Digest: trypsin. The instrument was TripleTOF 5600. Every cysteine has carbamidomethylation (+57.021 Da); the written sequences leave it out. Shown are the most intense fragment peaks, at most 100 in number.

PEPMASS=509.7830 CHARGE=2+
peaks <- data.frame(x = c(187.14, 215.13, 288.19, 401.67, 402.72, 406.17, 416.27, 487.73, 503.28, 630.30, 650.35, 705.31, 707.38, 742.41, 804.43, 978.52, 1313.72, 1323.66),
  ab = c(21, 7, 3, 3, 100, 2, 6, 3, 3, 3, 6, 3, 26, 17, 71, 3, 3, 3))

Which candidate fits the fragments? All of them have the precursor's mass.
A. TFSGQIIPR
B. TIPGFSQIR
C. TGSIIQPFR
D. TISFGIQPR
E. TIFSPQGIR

TIPGFSQIR, candidate B. b and y ions that find a matching peak: 0 for A, 6 for B, 0 for C, 3 for D and 3 for E.

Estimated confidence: 0.99
Peak identities: 402.72 (y7++), 804.43 (y7+), 707.38 (y6+), 187.14 (a2+), 215.13 (b2+), 650.35 (y5+), 503.28 (y4+)